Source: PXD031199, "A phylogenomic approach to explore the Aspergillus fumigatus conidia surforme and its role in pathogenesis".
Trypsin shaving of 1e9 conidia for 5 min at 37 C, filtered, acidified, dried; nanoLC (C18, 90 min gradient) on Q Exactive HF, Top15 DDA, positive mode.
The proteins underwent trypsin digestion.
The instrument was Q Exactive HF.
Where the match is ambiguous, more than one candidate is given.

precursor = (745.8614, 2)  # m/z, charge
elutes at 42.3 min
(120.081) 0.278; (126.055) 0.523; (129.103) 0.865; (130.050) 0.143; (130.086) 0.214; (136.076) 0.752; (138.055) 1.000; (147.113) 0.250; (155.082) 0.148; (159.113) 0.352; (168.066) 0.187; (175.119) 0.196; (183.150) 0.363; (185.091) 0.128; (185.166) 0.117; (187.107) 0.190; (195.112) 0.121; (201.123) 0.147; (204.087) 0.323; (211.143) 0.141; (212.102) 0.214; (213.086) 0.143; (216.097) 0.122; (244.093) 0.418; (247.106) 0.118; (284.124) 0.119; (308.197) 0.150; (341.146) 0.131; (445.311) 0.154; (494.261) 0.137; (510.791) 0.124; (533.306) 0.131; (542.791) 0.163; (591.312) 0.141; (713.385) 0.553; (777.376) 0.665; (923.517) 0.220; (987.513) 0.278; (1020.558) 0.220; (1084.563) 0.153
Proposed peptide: GGEYPPIPADM[+15.9949]TVK
ID confidence: high
Elemental formula: C66H103N15O22S
Theoretical neutral mass: 1489.7123 Da
Error: -2.7 ppm
Matched intensity: 44%
Bonds covered: 6 of 13
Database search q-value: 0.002
Protein match: Hydrophobin (ALT_5438, A0AAN4PK28)
Position in protein: 25-38
Measured neutral mass: 1489.708 Da
Specificity: one end was not made by the enzyme
Order not fixed by the main ion series: G1-E3, P6-I7, P8-D10, M11-V13
Labelled peaks: 147.113 (y1) | 494.261 (y4) | 777.376 (y7) | 987.513 (y9) | 1084.563 (y10) | 542.791 (y10++) | 244.093 (b3) | 129.103 (y1-H2O) | 130.086 (y1-NH3) | 923.517 (y9-CH4SO) | 510.791 (y10-CH4SO++) | 216.097 (a3) | 284.124 (internal PAD) | 308.197 (internal PPI) | 591.312 (internal PPIPAD) | 136.076 (Imm-Y)